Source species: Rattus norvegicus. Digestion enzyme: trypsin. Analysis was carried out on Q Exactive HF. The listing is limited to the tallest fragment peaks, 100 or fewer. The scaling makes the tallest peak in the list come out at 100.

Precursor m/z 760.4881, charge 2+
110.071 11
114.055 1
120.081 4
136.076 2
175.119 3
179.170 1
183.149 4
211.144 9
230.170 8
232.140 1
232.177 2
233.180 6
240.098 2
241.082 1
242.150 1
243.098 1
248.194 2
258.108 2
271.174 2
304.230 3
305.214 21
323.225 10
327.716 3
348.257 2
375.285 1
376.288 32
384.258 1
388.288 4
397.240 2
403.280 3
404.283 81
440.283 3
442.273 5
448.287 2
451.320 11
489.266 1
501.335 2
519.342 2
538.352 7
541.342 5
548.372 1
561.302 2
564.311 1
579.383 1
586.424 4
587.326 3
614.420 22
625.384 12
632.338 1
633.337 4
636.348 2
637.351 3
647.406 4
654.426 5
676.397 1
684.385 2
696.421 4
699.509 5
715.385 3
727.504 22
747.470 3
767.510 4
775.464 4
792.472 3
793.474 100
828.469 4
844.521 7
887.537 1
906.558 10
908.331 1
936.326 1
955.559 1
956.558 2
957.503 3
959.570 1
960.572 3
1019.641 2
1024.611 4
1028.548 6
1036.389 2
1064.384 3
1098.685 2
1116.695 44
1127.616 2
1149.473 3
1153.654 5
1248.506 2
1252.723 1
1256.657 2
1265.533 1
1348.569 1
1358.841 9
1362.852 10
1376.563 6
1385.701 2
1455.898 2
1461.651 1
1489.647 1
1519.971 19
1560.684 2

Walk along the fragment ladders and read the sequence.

The precursor, m/z 760.4881 with charge state 2+, has neutral mass 1518.962 Da.

y ladder from the C-terminus, baseline water + proton = 19.018:
y1 451.320: +432.302 = K(+304.21)
y2 538.352: +87.032 = S
y3 625.384: +87.032 = S
y4 696.421: +71.037 = A
y5 793.474: +97.053 = P
y6 906.558: +113.084 = L/I
y7 1019.641: +113.083 = L/I
y8 1116.695: +97.054 = P
MH+ minus the last y ion: 403.27 = V with the terminal +304.21

Start at 1.007 (a proton) and follow the b series from the N-terminus:
b1 404.283: +403.276 = V with the terminal +304.21
b2 501.335: +97.052 = P
b3 614.420: +113.085 = L/I
b4 727.504: +113.084 = L/I

The spectrum matches [+304.2071]-VPLIPASSK[+304.2071], whose calculated mass is 1518.963 Da. Telling L from I takes more than these masses.

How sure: 99%
What each peak is:
451.32: y1
538.35: y2
625.38: y3
696.42: y4
793.47: y5
397.24: y5^2+
906.56: y6
1019.64: y7
1116.70: y8
404.28: b1
501.34: b2
614.42: b3
727.50: b4
775.46: y5-18
1098.69: y8-18
376.29: a1
586.42: a3
699.51: a4
1519.97: precursor
183.15: int PL-28
211.14: int PL
305.21: intact tag